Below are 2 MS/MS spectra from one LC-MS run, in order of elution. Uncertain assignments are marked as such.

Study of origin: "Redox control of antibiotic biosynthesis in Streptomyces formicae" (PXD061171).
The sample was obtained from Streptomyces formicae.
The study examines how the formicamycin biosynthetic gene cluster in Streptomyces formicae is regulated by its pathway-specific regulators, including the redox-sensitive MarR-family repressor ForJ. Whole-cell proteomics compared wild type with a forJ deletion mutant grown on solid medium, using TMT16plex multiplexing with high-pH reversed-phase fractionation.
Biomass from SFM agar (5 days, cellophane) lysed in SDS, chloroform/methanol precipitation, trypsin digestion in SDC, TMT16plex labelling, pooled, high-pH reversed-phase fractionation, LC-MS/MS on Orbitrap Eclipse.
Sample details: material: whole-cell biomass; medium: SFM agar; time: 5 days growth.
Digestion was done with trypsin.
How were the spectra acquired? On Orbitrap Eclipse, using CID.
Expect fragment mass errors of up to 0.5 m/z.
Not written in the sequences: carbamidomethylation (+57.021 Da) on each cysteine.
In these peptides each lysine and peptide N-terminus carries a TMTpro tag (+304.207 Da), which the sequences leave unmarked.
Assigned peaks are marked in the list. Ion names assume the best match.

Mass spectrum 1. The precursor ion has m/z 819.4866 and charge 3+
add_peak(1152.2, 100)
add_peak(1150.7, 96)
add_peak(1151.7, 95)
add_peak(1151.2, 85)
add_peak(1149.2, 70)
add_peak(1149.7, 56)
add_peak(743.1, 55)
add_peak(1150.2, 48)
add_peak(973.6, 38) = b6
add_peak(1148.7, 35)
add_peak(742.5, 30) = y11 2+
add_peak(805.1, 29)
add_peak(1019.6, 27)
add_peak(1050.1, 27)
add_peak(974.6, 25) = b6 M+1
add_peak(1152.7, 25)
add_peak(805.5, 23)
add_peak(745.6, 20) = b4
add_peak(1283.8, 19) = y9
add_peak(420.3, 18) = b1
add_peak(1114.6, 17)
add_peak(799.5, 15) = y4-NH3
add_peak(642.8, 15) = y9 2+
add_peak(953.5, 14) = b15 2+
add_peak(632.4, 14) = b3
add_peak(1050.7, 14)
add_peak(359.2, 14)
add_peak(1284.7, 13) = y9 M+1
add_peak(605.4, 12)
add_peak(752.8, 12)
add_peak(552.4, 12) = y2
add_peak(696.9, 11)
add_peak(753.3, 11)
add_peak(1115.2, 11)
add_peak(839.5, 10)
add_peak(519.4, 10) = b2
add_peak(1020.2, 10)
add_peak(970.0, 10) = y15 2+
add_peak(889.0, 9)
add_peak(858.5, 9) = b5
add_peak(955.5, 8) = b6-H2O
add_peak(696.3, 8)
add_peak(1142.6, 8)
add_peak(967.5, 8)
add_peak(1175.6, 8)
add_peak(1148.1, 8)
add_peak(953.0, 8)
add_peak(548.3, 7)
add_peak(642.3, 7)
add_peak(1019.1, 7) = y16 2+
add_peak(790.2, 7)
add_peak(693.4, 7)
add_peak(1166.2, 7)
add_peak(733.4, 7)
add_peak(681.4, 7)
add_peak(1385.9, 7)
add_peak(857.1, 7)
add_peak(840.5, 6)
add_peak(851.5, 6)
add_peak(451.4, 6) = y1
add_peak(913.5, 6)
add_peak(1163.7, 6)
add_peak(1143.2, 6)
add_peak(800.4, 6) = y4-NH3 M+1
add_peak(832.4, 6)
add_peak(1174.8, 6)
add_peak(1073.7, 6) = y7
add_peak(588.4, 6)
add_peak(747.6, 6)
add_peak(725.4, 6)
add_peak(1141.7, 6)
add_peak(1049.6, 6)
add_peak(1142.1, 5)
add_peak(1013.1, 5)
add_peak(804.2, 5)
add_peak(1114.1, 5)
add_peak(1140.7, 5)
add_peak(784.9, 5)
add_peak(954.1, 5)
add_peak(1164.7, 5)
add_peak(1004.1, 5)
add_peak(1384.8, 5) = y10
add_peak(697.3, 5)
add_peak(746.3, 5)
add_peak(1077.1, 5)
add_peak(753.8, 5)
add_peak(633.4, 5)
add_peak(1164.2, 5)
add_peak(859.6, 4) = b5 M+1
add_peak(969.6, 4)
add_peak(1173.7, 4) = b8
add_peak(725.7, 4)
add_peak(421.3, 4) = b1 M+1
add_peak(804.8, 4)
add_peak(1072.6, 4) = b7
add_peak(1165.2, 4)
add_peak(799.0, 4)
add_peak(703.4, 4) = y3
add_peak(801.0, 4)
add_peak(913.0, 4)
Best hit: DVLLLDVTPLSLGIETK with a sodium ion in place of a proton (+21.982 Da); the site is not settled
Posterior probability: 40%

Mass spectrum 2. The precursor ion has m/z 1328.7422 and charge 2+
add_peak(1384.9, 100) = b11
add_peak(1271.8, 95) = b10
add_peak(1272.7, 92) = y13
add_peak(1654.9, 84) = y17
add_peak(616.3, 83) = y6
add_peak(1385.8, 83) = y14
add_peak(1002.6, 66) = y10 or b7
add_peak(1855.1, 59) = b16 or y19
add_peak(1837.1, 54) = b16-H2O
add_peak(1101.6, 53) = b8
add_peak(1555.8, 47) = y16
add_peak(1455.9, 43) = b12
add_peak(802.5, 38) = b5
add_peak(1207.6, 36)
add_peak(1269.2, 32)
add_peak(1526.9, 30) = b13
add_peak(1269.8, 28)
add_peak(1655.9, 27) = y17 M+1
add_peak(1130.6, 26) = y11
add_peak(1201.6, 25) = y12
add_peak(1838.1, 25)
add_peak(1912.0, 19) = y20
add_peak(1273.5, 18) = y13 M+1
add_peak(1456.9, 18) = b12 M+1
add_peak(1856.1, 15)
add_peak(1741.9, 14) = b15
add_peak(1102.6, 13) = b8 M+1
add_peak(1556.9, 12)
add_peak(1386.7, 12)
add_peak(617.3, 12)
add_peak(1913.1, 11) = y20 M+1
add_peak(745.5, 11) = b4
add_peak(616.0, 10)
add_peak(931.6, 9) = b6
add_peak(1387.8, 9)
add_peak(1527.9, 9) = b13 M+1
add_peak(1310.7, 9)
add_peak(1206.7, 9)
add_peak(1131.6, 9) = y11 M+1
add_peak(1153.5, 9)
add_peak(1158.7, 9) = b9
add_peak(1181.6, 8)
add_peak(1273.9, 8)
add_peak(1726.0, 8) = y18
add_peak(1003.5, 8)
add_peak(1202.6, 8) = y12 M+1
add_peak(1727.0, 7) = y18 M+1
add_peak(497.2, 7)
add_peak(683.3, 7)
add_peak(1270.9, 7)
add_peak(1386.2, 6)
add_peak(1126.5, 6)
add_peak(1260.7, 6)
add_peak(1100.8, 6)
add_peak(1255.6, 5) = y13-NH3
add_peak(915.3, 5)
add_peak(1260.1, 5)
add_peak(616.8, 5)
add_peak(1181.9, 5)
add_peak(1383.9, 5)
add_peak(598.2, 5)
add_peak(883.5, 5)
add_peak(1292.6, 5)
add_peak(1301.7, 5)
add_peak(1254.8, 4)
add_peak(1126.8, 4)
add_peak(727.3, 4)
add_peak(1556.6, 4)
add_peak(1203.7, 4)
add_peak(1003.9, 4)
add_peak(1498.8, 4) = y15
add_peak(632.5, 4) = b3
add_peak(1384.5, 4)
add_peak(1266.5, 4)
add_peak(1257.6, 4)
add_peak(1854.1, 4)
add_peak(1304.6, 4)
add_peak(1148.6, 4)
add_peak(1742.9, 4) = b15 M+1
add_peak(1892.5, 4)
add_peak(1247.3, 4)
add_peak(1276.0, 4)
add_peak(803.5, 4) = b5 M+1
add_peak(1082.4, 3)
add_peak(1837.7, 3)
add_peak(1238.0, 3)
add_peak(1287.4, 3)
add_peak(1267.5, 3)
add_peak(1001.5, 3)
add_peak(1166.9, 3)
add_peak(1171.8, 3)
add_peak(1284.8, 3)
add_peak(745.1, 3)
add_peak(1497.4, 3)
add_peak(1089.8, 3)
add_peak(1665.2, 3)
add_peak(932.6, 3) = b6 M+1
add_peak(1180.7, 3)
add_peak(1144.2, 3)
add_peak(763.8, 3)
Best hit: LVDIGEAVGIIAAQSIGEPGTQLT
Posterior probability: 99%